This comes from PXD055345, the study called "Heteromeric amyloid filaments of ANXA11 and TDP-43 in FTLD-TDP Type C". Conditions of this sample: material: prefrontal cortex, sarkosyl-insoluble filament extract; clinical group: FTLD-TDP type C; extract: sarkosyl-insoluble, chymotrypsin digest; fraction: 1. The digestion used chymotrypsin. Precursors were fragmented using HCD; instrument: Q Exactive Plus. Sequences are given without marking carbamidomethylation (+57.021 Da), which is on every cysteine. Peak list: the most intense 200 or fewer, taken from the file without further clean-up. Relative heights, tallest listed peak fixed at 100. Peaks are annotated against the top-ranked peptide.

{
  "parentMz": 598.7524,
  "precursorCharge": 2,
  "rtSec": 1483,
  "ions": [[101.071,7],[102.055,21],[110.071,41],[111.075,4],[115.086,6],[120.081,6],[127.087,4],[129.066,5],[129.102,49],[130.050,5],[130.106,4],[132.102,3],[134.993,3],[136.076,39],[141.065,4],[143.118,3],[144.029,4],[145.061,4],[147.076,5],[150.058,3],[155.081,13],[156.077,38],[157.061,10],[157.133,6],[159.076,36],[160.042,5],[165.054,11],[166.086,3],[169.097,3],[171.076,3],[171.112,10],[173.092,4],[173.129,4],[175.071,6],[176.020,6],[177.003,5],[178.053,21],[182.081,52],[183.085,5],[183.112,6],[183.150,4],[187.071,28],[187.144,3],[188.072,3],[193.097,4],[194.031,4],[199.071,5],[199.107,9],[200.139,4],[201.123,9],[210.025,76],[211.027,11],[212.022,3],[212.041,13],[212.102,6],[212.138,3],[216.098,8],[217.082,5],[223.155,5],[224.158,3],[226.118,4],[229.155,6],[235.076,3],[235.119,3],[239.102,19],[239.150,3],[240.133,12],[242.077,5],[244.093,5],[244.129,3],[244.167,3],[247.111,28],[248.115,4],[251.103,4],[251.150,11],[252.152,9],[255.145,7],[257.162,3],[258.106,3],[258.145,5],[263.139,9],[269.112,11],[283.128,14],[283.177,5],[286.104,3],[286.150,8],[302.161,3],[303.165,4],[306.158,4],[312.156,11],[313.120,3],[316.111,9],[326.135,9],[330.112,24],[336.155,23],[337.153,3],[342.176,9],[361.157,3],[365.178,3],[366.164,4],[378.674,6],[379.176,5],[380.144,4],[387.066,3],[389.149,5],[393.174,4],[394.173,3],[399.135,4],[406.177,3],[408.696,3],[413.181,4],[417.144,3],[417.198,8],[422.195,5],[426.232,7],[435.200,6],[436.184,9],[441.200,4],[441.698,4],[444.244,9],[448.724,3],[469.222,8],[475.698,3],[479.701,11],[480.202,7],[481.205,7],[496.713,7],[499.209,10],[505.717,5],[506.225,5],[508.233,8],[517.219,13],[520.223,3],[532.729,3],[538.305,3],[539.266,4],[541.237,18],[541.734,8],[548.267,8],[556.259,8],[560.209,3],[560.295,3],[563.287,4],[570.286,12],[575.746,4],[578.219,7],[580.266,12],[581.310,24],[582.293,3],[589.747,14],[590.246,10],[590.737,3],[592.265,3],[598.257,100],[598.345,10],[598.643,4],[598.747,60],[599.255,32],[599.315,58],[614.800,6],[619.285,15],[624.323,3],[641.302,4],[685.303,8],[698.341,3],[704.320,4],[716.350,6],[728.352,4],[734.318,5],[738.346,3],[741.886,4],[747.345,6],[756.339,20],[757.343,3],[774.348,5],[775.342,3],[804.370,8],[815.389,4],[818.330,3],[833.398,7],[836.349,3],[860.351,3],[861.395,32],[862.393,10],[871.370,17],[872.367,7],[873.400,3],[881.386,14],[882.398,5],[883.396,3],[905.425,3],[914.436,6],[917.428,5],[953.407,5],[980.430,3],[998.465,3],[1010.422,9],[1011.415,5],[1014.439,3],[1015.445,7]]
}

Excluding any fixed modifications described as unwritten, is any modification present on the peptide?
No reportable modification.

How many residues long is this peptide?
Peptide length = 10 residues.

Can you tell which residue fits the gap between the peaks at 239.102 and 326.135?
Observed 87.033, residue mass 87.032, matched to serine (S).

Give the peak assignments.
182.08 (y1 +Y), 239.10 (y2 +G), 326.14 (y3 +S), 578.22 (y5 +HD), 734.32 (y6 +R), 881.39 (y7 +F), 441.20 (y7 2+), 1010.42 (y8 +E), 505.72 (y8 2+), 541.24 (y9 2+ +A), 187.07 (b2 +DA), 316.11 (b3 +E), 619.29 (b5 +FR), 756.34 (b6 +H), 378.67 (b6 2+), 871.37 (b7 +D), 436.18 (b7 2+), 479.70 (b8 2+ +S), 560.21 (y5-H2O), 496.71 (y8-H2O 2+), 532.73 (y9-NH3 2+), 499.21 (b9-H2O 2+), 159.08 (a2), 589.75 (prec-H2O 2+), 598.75 (prec 2+), 556.26 (int FRHD), 102.06 (immonium E), 110.07 (immonium H), 120.08 (immonium F), 136.08 (immonium Y), 111.08 (immonium H isotope), 183.09 (y1 isotope), 379.18 (b6 2+ isotope), 441.70 (y7 2+ isotope), 480.20 (b8 2+ isotope), 541.73 (y9 2+ isotope), 590.25 (prec-H2O 2+ isotope), 757.34 (b6 isotope), 872.37 (b7 isotope)

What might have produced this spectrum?
DAEFRHDSGY
Confidence: very high

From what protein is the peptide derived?
Amyloid-beta precursor protein (APP, P05067), residues 672 to 681.

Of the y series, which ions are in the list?
y1, y2, y3, y5, y6, y7, y8 and y9.

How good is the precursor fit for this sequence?
Theory gives m/z 598.7520; the error is then +0.7 ppm.

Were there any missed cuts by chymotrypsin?
1 altogether: after F4.